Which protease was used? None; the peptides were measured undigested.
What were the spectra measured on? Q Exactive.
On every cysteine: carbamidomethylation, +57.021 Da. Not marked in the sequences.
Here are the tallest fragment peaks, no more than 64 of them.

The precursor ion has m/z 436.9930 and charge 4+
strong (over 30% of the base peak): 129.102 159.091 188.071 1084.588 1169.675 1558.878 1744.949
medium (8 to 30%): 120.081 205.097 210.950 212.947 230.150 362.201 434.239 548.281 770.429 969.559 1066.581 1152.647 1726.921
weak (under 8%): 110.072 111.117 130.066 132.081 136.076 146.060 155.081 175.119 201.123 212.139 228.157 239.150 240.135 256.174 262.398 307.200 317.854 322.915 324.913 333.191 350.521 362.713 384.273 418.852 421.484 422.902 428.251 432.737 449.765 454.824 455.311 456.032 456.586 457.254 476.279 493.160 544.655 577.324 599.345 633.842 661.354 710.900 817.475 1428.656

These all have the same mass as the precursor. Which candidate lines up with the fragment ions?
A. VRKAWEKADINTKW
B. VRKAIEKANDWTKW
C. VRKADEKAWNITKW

Choice A, VRKAWEKADINTKW.

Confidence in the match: confident
Labelled peaks: b2-NH3++ = 120.081; imm(W) = 159.091; y1 = 205.097; b4++ = 228.157; b2-NH3 = 239.150; b2 = 256.174; y2 = 333.191; b9+++ = 362.201; b3 = 384.273; KADI internal = 428.251; parent-NH3++++ = 432.737; y3 = 434.239; b7++ = 449.765; b4 = 455.311; b8-H2O++ = 476.279; y4 = 548.281; b10++ = 599.345; b6 = 770.429; b8 = 969.559; b9-H2O = 1066.581; b9 = 1084.588; parent = 1744.949